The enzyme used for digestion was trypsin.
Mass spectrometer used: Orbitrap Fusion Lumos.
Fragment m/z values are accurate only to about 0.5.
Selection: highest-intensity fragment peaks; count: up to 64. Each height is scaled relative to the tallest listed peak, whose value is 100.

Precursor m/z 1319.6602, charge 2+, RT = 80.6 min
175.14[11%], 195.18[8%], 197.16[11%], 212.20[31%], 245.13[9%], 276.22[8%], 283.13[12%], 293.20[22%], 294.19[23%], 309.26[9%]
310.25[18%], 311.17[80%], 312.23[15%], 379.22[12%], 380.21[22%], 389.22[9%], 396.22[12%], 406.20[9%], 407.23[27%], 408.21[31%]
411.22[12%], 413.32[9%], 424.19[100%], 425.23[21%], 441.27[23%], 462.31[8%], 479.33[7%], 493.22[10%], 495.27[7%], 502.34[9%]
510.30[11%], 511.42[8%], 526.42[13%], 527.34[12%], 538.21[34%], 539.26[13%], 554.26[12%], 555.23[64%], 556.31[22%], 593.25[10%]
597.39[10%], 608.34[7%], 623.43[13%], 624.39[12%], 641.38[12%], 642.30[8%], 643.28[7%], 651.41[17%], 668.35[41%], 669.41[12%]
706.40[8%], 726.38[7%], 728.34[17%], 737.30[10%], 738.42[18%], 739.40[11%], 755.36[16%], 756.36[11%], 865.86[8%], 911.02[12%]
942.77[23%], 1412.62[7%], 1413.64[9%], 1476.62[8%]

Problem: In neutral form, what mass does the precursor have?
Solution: The expression (m/z − 1.00728) × 2 evaluates to 2637.306 Da.

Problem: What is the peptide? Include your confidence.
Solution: NPVLMLSPGPGVPSEAGC[+57.0215]M[+15.9949]PELLTR (prob. 99%)

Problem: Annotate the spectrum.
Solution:
| m/z | ion |
|---|---|
| 424.19 | b4 |
| 311.17 | b3 |
| 555.23 | b5 |
| 668.35 | b6 |
| 538.21 | b5-NH3 |
| 212.20 | b2 |
| 407.23 | b4-NH3 |
| 294.19 | b3-NH3 |
| 293.20 | b3-H2O |
| 556.31 | b5 M+1 |
| 425.23 | b4 M+1 |
| 738.42 | b7-NH3 |
| 651.41 | b6-NH3 |
| 728.34 | y6 |
| 755.36 | b7 |
| 539.26 | b5-NH3 M+1 |
| 396.22 | a4 |
| 283.13 | a3 |
| 669.41 | b6 M+1 |
| 175.14 | y1 |
| 739.40 | b7-NH3 M+1 |
| 737.30 | b7-H2O |
| 502.34 | y4 |
| 406.20 | b4-H2O |
| 389.22 | y3 |
| 276.22 | y2 |
| 865.86 | y16(2+) |
| 195.18 | b2-NH3 |
| 1476.62 | y13 |

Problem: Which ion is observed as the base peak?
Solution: The ion b4 accounts for m/z 424.19: the first 4 residues (NPVL), charge 1+.

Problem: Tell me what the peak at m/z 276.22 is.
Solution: That's y2 at m/z 276.22, in other words the last 2 residues (TR), charge 1+.

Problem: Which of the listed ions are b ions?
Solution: b2, b3, b4, b5, b6 and b7.